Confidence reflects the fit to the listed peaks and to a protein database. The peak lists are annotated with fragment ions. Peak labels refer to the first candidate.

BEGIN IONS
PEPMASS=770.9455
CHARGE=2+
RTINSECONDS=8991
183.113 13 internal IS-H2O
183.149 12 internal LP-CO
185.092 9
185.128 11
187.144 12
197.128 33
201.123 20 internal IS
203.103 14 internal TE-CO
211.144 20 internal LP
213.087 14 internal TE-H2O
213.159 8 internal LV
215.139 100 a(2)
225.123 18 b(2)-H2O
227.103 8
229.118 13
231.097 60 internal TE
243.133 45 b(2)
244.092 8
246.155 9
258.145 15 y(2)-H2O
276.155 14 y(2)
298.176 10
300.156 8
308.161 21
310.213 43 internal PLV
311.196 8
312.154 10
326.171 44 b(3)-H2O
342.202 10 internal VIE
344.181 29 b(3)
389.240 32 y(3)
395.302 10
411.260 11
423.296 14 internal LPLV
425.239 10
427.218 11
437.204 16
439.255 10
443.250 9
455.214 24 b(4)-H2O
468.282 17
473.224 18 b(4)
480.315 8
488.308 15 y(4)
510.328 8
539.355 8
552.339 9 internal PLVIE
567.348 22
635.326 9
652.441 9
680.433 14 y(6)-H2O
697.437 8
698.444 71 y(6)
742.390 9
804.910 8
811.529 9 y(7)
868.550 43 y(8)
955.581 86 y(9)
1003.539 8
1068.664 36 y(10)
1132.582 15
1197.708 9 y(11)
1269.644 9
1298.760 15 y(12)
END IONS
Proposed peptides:
1. EITEISGLPLVIEK, very strong
Modifications: none; Formula: C70H121N15O23; Mass error: +0.3 ppm; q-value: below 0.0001; Source protein: CRISPR-associated protein, CT1978 family (CT1978, Q8KB20); Location: 78-91; Precursor neutral mass: 1539.876 Da; Order taken from the database: E1-I2, P9-L10, E13-K14

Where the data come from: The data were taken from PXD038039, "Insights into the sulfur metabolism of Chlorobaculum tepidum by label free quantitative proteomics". The sample comes from Chlorobaculum tepidum TLS. Recorded for this sample: material: whole cell lysate; time: 20 hours post incubation. The peptides result from digestion with trypsin. Acquired with HCD fragmentation.